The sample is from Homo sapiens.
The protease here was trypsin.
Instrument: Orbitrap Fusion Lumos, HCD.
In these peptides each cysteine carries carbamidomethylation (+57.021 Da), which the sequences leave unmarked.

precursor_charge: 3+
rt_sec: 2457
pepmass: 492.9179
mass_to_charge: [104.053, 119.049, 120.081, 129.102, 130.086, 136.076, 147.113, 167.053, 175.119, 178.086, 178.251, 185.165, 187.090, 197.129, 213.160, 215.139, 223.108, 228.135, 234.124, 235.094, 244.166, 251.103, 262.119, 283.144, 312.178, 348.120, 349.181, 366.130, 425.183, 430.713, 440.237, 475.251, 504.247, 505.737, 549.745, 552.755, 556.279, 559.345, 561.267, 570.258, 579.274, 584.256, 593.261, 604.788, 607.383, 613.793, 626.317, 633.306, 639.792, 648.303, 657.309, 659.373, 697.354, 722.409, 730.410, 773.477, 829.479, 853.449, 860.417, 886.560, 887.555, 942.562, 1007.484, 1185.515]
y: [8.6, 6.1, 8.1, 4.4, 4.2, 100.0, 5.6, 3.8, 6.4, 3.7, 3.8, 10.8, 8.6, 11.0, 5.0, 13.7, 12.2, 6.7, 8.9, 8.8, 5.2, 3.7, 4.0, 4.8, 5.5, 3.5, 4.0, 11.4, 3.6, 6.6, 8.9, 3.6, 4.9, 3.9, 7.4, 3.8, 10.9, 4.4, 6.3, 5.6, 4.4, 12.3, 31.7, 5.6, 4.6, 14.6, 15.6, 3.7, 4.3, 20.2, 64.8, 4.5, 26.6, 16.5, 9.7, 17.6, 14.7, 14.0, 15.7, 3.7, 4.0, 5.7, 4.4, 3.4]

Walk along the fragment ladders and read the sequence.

The precursor has m/z 492.9179 and charge 3+, which gives a neutral mass of 1475.732 Da.

y-ion series, C-terminus onward, starting at 19.018 (water plus a proton):
y1 175.119: +156.101 = R
y2 312.178: +137.059 = H
y3 440.237: +128.059 = Q
y4 626.317: +186.080 = W
y5 697.354: +71.037 = A
y6 860.417: +163.063 = Y
y7 1007.484: +147.067 = F
From the last y ion to the intact peptide (MH+): 469.26 = a gap of unknown composition

Sequence with mass gaps: (469.26 Da)FYAWQHR.

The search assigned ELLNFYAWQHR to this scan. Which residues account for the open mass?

469.26 = ELLN (calculated 469.254)
Whole peptide: calculated 1475.731 Da, measured 1475.732.

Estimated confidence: 99%
Ion assignments: y1 (175.119); y2 (312.178); y3 (440.237); y4 (626.317); y5 (697.354); y5++ (349.181); y6 (860.417); y6++ (430.713); y7 (1007.484); y7++ (504.247); y8++ (561.267); y8-NH3++ (552.755); a2 (215.139); int. NFY (425.183); imm. F (120.081); imm. Y (136.076)